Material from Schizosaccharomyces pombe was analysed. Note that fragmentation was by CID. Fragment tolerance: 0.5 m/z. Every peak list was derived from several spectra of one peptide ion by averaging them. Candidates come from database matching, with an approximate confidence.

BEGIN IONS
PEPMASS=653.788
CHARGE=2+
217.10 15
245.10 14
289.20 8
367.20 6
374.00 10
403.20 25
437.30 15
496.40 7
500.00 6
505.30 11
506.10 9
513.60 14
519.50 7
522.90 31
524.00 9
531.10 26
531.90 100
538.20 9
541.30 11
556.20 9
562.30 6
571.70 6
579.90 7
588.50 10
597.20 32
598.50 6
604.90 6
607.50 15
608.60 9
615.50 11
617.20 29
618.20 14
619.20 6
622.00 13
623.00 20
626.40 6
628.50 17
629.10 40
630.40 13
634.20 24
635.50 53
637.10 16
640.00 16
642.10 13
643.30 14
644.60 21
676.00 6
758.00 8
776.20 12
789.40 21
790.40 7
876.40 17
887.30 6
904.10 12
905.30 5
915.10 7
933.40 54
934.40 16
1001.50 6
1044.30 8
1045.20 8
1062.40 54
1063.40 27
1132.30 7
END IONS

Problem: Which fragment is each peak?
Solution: y_2 (289.20) | y_3 (403.20) | y_6 (789.40) | y_7 (876.40) | y_8 (933.40) | y_9 (1062.40) | y_9 2+ (531.90) | y_10 2+ (597.20) | b_2 (245.10) | b_7 (776.20) | y_5-NH3 (643.30) | y_9-H2O 2+ (522.90) | b_8-NH3 (887.30) | b_9-NH3 (1001.50) | a_2 (217.10) | y_6 iso1 (790.40) | y_8 iso1 (934.40) | y_9 iso1 (1063.40)

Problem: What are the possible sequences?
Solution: LMEGSEEQNNR
Probability correct: 0.99